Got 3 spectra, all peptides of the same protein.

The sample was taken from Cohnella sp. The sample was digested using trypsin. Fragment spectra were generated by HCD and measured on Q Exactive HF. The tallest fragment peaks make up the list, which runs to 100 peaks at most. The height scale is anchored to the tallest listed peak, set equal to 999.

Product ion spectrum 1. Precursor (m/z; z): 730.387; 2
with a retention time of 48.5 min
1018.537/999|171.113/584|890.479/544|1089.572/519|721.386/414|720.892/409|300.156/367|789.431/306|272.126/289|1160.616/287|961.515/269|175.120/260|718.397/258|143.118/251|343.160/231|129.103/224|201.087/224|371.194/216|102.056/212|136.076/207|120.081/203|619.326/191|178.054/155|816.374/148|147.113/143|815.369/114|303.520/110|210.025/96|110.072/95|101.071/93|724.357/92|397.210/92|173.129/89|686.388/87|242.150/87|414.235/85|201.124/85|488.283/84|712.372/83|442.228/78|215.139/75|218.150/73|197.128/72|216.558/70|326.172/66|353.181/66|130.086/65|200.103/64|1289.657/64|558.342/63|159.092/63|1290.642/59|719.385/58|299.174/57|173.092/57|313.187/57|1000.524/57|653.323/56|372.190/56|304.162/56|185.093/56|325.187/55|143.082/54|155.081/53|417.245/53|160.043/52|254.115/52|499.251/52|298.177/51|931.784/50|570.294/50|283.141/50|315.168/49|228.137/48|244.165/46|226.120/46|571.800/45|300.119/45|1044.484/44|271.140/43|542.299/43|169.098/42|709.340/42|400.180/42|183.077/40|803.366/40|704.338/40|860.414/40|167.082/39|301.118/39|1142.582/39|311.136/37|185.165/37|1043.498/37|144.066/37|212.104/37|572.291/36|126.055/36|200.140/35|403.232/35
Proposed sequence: VAEAAGATAVMALER
Probability correct: 99%
Ion assignments: y1 (175.120); y2 (304.162); y3 (417.245); y4 (488.283); y5 (619.326); y6 (718.397); y7 (789.431); y8 (890.479); y9 (961.515); y10 (1018.537); y11 (1089.572); y12 (1160.616); y13 (1289.657); b2 (171.113); b3 (300.156); b4 (371.194); b5 (442.228); b6 (499.251); b7 (570.294); y10-18 (1000.524); y12-18^2 (571.800); y12-17^2 (572.291); b4-18 (353.181); b8-18 (653.323); b9-18 (724.357); a2 (143.118); a5 (414.235); precursor-18^2 (721.386); AA internal (143.082); AT-18 internal (155.081); AT internal (173.092); AE-18 internal (183.077); AAG internal (200.103); AE internal (201.087); AEA-18 internal (254.115); AAGA internal (271.140); AEA internal (272.126); AEAA internal (343.160); imm E (102.056)

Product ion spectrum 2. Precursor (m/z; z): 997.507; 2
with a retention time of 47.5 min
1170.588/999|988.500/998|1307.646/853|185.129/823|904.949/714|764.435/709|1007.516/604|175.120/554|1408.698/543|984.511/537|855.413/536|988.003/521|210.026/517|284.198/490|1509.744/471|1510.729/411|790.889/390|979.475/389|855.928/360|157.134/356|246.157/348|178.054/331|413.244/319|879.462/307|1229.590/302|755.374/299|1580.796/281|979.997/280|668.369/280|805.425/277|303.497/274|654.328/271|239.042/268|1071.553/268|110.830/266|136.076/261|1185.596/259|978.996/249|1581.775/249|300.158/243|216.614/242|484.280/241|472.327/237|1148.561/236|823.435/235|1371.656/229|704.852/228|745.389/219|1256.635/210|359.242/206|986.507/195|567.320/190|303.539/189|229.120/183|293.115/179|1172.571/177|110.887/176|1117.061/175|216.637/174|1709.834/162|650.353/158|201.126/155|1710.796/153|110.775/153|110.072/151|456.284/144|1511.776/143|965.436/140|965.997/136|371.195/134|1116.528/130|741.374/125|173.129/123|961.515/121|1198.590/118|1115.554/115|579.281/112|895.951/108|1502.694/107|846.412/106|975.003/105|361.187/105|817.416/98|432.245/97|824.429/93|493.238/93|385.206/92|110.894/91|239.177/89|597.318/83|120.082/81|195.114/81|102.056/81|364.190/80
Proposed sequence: AIVEATTHYEDYELIAR
Probability correct: 99%
Ion assignments: y1 (175.120); y2 (246.157); y3 (359.242); y4 (472.327); y6 (764.435); y7 (879.462); y12 (1510.729); y13 (1581.775); y14 (1710.796); b2 (185.129); b3 (284.198); b4 (413.244); b5 (484.280); b8 (823.435); b9 (986.507); b10 (1115.554); b6-18 (567.320); b7-18 (668.369); b8-18 (805.425); a2 (157.134); a5 (456.284); precursor-18^2 (988.500); VEA internal (300.158); imm E (102.056); imm H (110.072); imm Y (136.076)

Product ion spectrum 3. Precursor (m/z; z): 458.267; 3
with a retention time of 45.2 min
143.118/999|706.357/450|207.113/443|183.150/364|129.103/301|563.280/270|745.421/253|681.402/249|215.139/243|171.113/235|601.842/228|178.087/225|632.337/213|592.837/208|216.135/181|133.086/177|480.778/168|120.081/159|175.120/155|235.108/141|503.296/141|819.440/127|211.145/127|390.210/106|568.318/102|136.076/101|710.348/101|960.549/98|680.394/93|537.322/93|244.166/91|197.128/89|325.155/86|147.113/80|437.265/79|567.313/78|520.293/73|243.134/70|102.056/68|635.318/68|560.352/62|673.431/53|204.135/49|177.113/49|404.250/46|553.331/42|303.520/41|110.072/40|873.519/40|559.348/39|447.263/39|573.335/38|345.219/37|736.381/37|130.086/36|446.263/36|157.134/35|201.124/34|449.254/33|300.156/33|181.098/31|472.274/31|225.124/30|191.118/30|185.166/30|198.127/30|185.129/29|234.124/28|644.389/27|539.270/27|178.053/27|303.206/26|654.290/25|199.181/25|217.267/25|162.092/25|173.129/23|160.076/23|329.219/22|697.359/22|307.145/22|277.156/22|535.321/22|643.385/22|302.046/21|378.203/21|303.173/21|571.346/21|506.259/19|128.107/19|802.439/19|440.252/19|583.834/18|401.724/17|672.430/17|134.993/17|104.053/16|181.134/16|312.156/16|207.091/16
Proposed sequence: GIEISKLELSQR
Probability correct: 99%
Ion assignments: y1 (175.120); y3 (390.210); y4 (503.296); y5 (632.337); y6 (745.421); y7 (873.519); y7^2 (437.265); y8 (960.549); y8^2 (480.778); y9^2 (537.322); y10^2 (601.842); b2 (171.113); b3 (300.156); y10-18^2 (592.837); a2 (143.118); ISK internal (329.219); imm E (102.056)

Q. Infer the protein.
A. Pyridoxal 5'-phosphate synthase subunit PdxS (pdxS, A0ABT6TR61, Cohnella hashimotonis).

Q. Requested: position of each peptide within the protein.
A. VAEAAGATAVMALER (32-46), AIVEATTHYEDYELIAR (249-265), GIEISKLELSQR (276-287).

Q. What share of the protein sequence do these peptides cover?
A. 44 out of 293 residues (15%).